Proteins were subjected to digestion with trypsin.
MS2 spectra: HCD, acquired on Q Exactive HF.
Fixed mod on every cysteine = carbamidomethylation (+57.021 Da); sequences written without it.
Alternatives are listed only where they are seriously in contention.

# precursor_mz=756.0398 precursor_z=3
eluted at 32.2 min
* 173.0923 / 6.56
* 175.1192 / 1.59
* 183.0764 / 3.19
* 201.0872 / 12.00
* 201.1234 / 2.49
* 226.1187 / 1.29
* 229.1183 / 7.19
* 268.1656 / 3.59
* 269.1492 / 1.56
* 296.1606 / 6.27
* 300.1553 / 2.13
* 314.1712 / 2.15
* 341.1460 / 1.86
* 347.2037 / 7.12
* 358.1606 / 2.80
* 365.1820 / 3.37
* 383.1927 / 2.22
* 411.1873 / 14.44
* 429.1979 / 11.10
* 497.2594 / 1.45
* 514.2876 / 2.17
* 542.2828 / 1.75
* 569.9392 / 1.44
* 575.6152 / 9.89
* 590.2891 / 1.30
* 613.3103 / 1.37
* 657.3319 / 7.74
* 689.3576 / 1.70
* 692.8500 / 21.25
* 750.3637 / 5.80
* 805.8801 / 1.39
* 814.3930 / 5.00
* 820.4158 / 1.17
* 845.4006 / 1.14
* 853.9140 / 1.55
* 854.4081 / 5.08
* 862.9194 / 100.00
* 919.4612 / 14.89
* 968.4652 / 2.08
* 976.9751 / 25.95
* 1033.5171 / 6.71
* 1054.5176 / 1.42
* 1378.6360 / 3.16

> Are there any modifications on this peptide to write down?
No, nothing to report.

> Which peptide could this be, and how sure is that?
  EAIDLPQDAPNRQEVQDTAR 0.99

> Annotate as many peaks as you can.
a2	173.0923
y1	175.1192
b2-H2O	183.0764
b2	201.0872
internal ID-CO	201.1234
internal PQ	226.1187
internal ID	229.1183
b3-H2O	296.1606
internal AID	300.1553
b3	314.1712
internal PQD	341.1460
y3	347.2037
b4-H2O	411.1873
b4	429.1979
a5	514.2876
b5	542.2828
y5	590.2891
y11²⁺	657.3319
y6	689.3576
y12²⁺	692.8500
y13²⁺	750.3637
y14-NH3²⁺	805.8801
y14²⁺	814.3930
y15-H2O²⁺	853.9140
y15-NH3²⁺	854.4081
y15²⁺	862.9194
y16²⁺	919.4612
y17-NH3²⁺	968.4652
y17²⁺	976.9751
y18²⁺	1033.5171

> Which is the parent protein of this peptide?
Photosystem II lipoprotein Psb27 (psb27, P74367), residues 48 to 67.